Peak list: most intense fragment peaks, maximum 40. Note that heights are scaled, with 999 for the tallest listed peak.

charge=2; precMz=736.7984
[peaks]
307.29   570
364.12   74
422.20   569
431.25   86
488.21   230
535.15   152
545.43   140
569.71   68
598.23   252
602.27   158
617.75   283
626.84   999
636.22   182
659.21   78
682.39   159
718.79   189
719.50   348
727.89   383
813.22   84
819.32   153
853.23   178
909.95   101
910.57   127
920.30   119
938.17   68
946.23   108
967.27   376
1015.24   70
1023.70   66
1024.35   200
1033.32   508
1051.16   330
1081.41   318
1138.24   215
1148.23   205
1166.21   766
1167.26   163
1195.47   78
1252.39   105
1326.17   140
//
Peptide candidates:
1) GYGGGGGGGGC(+57.02)TIDC(+57.02)K (very high)
Mods: carbamidomethylation on C11 and carbamidomethylation on C15
Calculated monoisotopic mass: 1471.5820 Da
Explained intensity: 85%
Precursor neutral mass: 1471.582 Da
Order not fixed by the main ion series: G1-Y2, G10-C11
Fragment annotation: 307.29 = y2; 364.12 = a5; 422.20 = y3; 431.25 = b6-H2O; 488.21 = b7-H2O; 535.15 = y4; 569.71 = y12^2; 598.23 = y13^2; 602.27 = b9-H2O; 617.75 = y14-H2O^2; 626.84 = y14^2; 636.22 = y5; 659.21 = b10-H2O; 727.89 = precursor-H2O^2; 819.32 = b11-H2O; 853.23 = y7; 920.30 = b12-H2O; 938.17 = b12; 967.27 = y9; 1024.35 = y10; 1033.32 = b13-H2O; 1051.16 = b13; 1081.41 = y11; 1138.24 = y12; 1148.23 = b14-H2O; 1166.21 = b14; 1167.26 = b14 isotope; 1195.47 = y13; 1252.39 = y14; 1326.17 = b15

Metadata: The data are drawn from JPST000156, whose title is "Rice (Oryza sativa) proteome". Sample origin: Oryza sativa. Sample conditions: material: undifferentiated cultured cells; extract: tryptic digest; fraction: SCX fraction 2. Protease: trypsin. Mass spectrometer: LTQ Orbitrap. MS2 resolution: low (0.5 m/z tolerance).